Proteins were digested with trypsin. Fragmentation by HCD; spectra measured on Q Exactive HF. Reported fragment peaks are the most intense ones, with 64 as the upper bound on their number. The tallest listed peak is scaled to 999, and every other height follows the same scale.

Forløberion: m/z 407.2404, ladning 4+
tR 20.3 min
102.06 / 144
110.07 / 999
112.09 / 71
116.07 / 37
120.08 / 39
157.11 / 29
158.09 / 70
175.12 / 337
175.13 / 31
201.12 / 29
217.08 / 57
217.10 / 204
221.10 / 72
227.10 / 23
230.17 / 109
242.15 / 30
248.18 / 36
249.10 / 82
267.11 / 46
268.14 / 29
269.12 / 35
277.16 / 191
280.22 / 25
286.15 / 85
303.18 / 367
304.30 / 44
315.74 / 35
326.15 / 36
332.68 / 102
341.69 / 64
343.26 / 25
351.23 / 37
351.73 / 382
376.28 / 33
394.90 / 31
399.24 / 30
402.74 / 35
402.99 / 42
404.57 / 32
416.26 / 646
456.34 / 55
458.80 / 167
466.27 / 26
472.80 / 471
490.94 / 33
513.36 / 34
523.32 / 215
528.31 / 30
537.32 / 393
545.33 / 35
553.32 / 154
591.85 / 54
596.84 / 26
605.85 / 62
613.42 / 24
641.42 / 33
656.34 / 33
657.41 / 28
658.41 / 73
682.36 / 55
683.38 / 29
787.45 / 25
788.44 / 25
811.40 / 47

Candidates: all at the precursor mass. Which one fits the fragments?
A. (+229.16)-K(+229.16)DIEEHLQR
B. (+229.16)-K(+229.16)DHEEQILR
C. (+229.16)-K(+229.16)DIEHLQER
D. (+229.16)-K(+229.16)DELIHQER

Answer A: (+229.16)-K(+229.16)DIEEHLQR. b and y ions with a match: 12 for A, 2 for B, 6 for C and 5 for D.

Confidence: very strong, 99%
Ion assignments: immonium E at 102.06, immonium H at 110.07, immonium R-NH3 at 112.09, y1-H2O at 157.11, y1-NH3 at 158.09, y1 at 175.12, whole tag at 230.17, int. LQ at 242.15, int. EH-H2O at 249.10, int. EH at 267.11, y4^2 at 277.16, y2-NH3 at 286.15, y2 at 303.18, y5-H2O^2 at 332.68, y5^2 at 341.69, b2^2 at 351.73, y3-NH3 at 399.24, prec-H2O^4 at 402.74, prec-H2O^4 iso1 at 402.99, y3 at 416.26, b4^2 at 472.80, b5-H2O^2 at 528.31, b5^2 at 537.32, y4 at 553.32, b6-H2O^2 at 596.84, b6^2 at 605.85, y5 at 682.36, y6 at 811.40